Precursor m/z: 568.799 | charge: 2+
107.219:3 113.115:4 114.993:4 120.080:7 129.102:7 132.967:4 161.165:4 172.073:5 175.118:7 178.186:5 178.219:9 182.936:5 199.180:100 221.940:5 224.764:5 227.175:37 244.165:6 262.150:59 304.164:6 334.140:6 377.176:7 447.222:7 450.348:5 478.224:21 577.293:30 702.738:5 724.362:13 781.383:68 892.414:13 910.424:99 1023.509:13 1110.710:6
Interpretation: LLEGFVTDSR [near certain]
Modifications: none
Elemental formula: C50H81N13O17
Calculated monoisotopic mass: 1135.5873 Da
Intensity explained: 86%
Backbone bonds with an ion: 9 of 9
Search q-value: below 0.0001
From protein: Hypothetical lipoprotein (Fjoh_0975, A5FLB7)
Species: Flavobacterium johnsoniae
Stretches of unproven order: none
Peaks accounted for: 175.118 (y1), 262.150 (y2), 377.176 (y3), 478.224 (y4), 577.293 (y5), 724.362 (y6), 781.383 (y7), 910.424 (y8), 1023.509 (y9), 227.175 (b2), 892.414 (y8-H2O), 199.180 (a2), 304.164 (GFV internal), 334.140 (EGF internal), 447.222 (LEGF internal), 120.080 (imm F)

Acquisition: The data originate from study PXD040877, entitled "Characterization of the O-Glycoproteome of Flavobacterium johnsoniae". The sample analysed here came from Flavobacterium johnsoniae UW101. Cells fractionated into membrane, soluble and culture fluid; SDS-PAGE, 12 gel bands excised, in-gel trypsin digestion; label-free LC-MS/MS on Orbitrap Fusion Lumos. Sample conditions: strain: UW101; extract: SDS-PAGE gel bands, trypsin digest. The proteins had been digested by trypsin. What were the spectra measured on? Orbitrap Fusion Lumos.